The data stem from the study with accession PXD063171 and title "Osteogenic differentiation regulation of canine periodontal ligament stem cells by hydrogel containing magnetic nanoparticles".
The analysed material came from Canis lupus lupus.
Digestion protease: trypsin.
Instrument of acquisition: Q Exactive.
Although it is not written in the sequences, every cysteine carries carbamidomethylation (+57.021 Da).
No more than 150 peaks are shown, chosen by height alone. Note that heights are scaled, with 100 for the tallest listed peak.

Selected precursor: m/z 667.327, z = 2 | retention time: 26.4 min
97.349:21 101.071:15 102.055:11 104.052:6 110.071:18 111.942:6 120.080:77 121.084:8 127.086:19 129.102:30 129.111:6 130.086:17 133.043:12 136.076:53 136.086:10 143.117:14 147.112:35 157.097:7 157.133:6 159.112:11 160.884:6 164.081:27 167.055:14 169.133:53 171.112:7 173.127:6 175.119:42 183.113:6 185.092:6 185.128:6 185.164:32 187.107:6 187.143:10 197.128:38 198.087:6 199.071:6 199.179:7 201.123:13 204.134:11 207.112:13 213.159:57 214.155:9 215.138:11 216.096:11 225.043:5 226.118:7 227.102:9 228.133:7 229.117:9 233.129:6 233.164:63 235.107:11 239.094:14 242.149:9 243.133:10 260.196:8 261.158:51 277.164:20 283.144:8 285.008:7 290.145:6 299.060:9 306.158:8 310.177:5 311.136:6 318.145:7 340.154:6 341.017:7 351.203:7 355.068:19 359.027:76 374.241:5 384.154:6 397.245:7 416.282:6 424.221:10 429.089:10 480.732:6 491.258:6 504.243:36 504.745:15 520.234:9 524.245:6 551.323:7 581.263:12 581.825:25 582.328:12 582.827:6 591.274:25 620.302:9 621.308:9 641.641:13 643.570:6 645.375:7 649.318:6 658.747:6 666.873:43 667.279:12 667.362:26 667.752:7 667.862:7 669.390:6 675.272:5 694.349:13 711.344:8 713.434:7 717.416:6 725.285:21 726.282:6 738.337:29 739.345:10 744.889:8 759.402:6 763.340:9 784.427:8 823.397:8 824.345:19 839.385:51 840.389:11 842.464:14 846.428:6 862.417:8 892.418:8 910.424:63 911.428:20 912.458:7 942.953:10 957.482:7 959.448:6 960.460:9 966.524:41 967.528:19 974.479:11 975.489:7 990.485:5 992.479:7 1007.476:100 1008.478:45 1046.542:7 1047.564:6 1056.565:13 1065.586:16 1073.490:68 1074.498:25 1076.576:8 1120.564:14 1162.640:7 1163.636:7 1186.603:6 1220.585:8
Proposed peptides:
#1 LFYATFATEDR | 99%
Elemental formula: C62H88N14O19
Explained intensity: 27%
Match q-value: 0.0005
Order not shown by the fragments: L1-F2, T8-E9
Marked peaks: 102.055 = Imm-E; 120.080 = Imm-F; 121.084 = Imm-F iso1; 136.076 = Imm-Y; 175.119 = y1; 233.164 = a2; 261.158 = b2; 290.145 = y2; 424.221 = b3; 520.234 = y4; 591.274 = y5; 738.337 = y6; 739.345 = y6 iso1; 839.385 = y7; 840.389 = y7 iso1; 892.418 = y8-H2O; 910.424 = y8; 911.428 = y8 iso1; 1073.490 = y9; 1074.498 = y9 iso1